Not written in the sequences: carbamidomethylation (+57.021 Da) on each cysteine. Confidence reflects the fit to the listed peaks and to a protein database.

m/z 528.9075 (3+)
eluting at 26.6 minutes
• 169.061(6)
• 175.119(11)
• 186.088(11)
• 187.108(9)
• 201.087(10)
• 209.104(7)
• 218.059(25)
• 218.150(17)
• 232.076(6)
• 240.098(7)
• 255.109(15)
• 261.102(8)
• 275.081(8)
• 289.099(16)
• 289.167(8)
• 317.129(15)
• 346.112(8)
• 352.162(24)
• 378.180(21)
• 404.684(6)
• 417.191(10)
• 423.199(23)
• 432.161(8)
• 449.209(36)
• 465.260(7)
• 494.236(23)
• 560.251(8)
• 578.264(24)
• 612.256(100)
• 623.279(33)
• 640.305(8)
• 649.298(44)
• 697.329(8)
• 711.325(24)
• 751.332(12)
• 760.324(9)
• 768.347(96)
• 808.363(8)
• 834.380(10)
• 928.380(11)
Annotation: y2+ +AK 218.15, y3+ +C 378.18, y5+ +EA 578.26, y6+ +A 649.30, y8+ +GQ 834.38, b3+ +DVH 352.16, b4+ +A 423.20, b5+ +A 494.24, b6+ +E 623.28, b7+ +Q 751.33, b8+ +G 808.36, b8++ 404.68, y5-H2O+ 560.25, y7-NH3+ 760.32, a2+ 187.11, internal QG 186.09, internal AE 201.09, internal HA 209.10, internal AC 232.08
Possible identities:
1) DVHAAEQGQAEACAK (very strong, 99%)
PTMs: only the fixed ones
Chemical formula: C63H101N21O25S
Theoretical neutral mass: 1583.6998 Da
Bond coverage: 10 of 14
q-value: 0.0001
Protein's organism: Bombyx mori
Order not shown by the fragments: D1-H3, E11-A12, A14-K15

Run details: Source species: Bombyx mori. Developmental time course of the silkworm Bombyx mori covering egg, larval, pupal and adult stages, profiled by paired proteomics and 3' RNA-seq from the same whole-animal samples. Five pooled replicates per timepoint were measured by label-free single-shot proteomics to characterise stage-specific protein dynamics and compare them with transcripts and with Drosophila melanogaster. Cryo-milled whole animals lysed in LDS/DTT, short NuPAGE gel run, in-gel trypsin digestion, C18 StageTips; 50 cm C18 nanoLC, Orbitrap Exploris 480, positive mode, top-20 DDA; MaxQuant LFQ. Experimental condition: material: whole animal; time: egg, freshly laid (white); stage: egg. Enzyme used for proteolysis: trypsin. Instrument: Orbitrap Exploris 480 (fragmentation by HCD).